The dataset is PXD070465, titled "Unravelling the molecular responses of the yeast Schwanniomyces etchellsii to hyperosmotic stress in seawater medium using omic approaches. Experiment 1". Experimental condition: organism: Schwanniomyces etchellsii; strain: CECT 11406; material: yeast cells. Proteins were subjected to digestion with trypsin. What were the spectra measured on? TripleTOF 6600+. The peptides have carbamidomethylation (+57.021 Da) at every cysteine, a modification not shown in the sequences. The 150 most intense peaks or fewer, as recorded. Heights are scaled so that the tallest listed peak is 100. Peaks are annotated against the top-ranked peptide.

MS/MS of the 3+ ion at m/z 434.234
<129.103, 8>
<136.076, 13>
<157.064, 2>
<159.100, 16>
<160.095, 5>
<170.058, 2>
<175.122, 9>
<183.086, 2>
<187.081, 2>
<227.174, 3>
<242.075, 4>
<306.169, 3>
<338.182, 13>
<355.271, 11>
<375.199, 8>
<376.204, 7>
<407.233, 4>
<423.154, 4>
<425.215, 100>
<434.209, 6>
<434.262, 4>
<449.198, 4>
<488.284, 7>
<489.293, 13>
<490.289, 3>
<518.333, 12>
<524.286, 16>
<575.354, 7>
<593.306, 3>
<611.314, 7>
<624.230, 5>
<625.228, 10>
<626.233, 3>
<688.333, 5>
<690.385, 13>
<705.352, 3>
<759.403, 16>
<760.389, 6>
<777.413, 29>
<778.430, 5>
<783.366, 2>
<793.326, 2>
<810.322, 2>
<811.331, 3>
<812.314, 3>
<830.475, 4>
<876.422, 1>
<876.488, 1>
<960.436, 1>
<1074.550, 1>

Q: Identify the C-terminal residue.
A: It is arginine (R).

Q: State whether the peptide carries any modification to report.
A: No, none to report.

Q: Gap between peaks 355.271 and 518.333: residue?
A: The peaks are 163.062 apart, matching tyrosine (Y) with residue mass 163.063.

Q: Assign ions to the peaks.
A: 175.122 -> y_1 +R, 338.182 -> y_2 +Y, 425.215 -> y_3 +S, 524.286 -> y_4 +V, 611.314 -> y_5 +S, 783.366 -> y_7 +GD, 355.271 -> b_3 +KII, 518.333 -> b_4 +Y, 575.354 -> b_5 +G, 690.385 -> b_6 +D, 777.413 -> b_7 +S, 876.488 -> b_8 +V, 593.306 -> y_5-18, 759.403 -> b_7-18, 760.389 -> b_7-17, 227.174 -> int II, 423.154 -> int YGDS, 136.076 -> immonium Y

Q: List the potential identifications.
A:
1. KIIYGDSVSYR [0.99]